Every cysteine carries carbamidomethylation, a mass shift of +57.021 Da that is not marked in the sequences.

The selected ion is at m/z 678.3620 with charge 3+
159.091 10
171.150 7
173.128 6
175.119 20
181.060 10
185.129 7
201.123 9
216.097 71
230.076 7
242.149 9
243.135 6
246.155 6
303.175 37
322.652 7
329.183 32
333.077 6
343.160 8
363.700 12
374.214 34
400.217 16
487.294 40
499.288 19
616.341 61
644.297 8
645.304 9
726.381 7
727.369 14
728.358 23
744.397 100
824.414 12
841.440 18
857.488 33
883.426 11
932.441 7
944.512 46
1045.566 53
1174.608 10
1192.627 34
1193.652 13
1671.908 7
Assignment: SQLAVNDIFTSLQEIAGAR, highly likely, 90%
Formula: C88H145N25O30 | Calculated mass: 2032.0589 Da | Matched intensity: 89% | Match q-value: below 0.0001 | Observed mass: 2032.064 Da
Identified fragments:
175.12	y1
246.16	y2
303.18	y3
374.21	y4
487.29	y5
616.34	y6
744.40	y7
857.49	y8
944.51	y9
1045.57	y10
1192.63	y11
216.10	b2
329.18	b3
400.22	b4
499.29	b5
728.36	b7
841.44	b8
726.38	y7-H2O
727.37	y7-NH3
363.70	y7-H2O++
1174.61	y11-H2O
824.41	b8-NH3
173.13	internal-SL-CO
185.13	internal-LA
201.12	internal-SL
230.08	internal-ND
242.15	internal-QL
243.14	internal-EI
343.16	internal-NDI

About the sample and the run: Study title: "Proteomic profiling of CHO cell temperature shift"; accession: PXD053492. The sample material stems from Cricetulus griseus. Recorded for this sample: strain: CHO-K1 (monoclonal antibody producing); material: cells; medium: SFM-II; treatment: 37 °C (no shift). The peptides come from proteins digested with trypsin. Precursors were fragmented using HCD; instrument: Orbitrap Eclipse.